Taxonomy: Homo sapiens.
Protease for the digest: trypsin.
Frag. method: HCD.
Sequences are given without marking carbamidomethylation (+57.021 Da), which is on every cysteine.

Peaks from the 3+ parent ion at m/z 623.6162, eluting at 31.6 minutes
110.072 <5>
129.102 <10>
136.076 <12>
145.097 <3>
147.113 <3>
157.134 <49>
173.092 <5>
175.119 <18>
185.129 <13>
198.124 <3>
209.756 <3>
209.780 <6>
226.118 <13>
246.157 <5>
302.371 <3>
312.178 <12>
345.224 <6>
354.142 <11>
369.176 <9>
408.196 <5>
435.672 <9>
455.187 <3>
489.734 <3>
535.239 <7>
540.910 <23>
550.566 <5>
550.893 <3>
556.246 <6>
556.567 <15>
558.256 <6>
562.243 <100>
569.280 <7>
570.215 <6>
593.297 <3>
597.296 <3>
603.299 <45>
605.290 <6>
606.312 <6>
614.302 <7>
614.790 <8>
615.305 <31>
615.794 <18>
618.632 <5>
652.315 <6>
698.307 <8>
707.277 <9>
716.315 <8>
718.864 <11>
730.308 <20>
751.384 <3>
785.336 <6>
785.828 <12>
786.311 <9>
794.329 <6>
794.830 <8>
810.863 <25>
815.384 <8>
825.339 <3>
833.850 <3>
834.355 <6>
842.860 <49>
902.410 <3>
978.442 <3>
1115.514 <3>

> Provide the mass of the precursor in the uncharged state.
Take the m/z, subtract 1.00728, multiply what remains by 3, and you get 1867.827 Da.

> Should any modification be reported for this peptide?
Yes - oxidation on M11.

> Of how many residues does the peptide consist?
Its length is 15 residues.

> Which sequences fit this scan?
ALPQNDDHYVM(+15.99)QEHR, probability 99%

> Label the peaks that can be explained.
H immonium: 110.072
Y immonium: 136.076
a2: 157.134
y1: 175.119
b2: 185.129
y2: 312.178
y6++: 408.196
internal PQND: 455.187
y8++: 558.256
y13+++: 562.243
y4: 569.280
internal PQNDD: 570.215
y5-CH4SO: 652.315
y5-H2O: 698.307
internal PQNDDH: 707.277
y5: 716.315
y11++: 730.308
y6-CH4SO: 751.384
y12-H2O++: 785.336
y12-NH3++: 785.828
y12++: 794.329
y12++ isotope: 794.830
y13-CH4SO++: 810.863
y6: 815.384
y13-H2O++: 833.850
y13-NH3++: 834.355
y13++: 842.860
y7: 978.442
y8: 1115.514